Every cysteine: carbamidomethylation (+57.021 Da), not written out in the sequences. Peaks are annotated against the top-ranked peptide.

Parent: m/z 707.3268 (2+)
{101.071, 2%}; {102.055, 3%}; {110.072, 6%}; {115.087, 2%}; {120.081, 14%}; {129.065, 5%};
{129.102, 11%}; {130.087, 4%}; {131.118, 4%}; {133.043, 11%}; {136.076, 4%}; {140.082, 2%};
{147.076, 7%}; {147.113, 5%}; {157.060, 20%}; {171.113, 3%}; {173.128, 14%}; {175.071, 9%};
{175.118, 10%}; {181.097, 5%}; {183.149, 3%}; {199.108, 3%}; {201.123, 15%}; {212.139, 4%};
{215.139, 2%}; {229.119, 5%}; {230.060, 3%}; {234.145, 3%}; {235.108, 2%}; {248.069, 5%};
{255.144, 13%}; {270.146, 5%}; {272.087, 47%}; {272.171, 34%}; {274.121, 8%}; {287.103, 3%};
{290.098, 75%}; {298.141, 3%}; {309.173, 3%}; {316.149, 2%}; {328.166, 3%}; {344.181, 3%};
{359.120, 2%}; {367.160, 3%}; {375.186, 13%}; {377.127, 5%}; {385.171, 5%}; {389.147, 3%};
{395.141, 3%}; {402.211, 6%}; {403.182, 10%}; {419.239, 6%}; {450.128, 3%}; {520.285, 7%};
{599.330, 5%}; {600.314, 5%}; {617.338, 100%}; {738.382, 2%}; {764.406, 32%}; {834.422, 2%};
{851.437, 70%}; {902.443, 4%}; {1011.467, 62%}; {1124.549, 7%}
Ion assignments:
| m/z | ion |
|---|---|
| 175.12 | y1 |
| 272.17 | y2 |
| 419.24 | y3 |
| 520.29 | y4 |
| 617.34 | y5 |
| 764.41 | y6 |
| 851.44 | y7 |
| 1011.47 | y8 |
| 1124.55 | y9 |
| 175.07 | b2 |
| 290.10 | b3 |
| 403.18 | b4 |
| 255.14 | y2-NH3 |
| 402.21 | y3-NH3 |
| 599.33 | y5-H2O |
| 600.31 | y5-NH3 |
| 157.06 | b2-H2O |
| 272.09 | b3-H2O |
| 385.17 | b4-H2O |
| 147.08 | a2 |
| 375.19 | a4 |
| 171.11 | internal PT-CO |
| 181.10 | internal PT-H2O |
| 199.11 | internal PT |
| 201.12 | internal DL-CO |
| 229.12 | internal DL |
| 230.06 | internal CS-H2O |
| 235.11 | internal SF |
| 248.07 | internal CS |
| 274.12 | internal LC |
| 298.14 | internal SDL-H2O |
| 316.15 | internal SDL |
| 389.15 | internal DLC |
| 120.08 | imm F |
| 133.04 | imm C(cam) |
First choice: SSDLCSFPTFPR, 0.99
Modified residues: only the fixed ones
Elemental formula: C62H92N16O20S
Monoisotopic mass: 1412.6395 Da
Error: -0.3 ppm
Bond coverage: 10 of 11
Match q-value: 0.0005
Observed mass: 1412.639 Da

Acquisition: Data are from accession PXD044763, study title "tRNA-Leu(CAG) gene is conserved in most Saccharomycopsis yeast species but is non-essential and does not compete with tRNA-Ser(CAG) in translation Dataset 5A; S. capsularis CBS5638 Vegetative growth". In terms of species, the sample is from Saccharomycopsis capsularis. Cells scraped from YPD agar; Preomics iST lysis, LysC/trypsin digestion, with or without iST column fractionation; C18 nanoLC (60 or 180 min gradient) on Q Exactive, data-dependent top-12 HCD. Experimental condition: strain: CBS5638; material: cells; time: 3 days (vegetative growth); medium: YPD agar. Protease for the digest: trypsin. The instrument in this experiment was Q Exactive. Peaks come from MaxQuant's processed lists, in which most multiply charged fragments are given as 1+.